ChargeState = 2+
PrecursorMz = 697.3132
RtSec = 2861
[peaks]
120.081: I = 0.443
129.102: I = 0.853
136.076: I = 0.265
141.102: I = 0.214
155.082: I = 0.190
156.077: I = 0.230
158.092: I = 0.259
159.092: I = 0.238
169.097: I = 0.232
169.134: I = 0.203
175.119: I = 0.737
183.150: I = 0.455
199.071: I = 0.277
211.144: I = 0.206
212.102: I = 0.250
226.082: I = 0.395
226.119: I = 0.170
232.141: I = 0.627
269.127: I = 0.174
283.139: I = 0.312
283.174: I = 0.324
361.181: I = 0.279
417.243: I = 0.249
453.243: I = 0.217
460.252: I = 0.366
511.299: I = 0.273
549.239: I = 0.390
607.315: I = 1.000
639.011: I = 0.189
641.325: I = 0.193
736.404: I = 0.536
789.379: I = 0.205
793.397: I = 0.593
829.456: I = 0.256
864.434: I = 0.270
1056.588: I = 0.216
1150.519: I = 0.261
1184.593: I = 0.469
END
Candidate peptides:
#1 ENGDNAWFVEGR [near certain]
Chemical formula: C60H84N18O21 | Calculated mass: 1392.6058 Da | Precursor error: +4.3 ppm | Backbone bonds with an ion: 8 of 11 | Neutral mass: 1392.612 Da | Termini: one end was not made by the enzyme | Stretches of unproven order: E1-N2, G3-N5
Labelled peaks: 120.081 F immonium, 158.092 y1-NH3, 159.092 W immonium, 175.119 y1, 226.082 b2-H2O, 232.141 y2, 361.181 y3, 460.252 y4, 607.315 y5, 793.397 y6, 864.434 y7, 1150.519 y10

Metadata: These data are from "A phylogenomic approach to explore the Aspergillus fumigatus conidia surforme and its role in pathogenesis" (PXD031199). The sample: material: conidial surface peptides (trypsin shaving); medium: potato dextrose agar. Digested with trypsin. Mass spectrometer used: Q Exactive HF.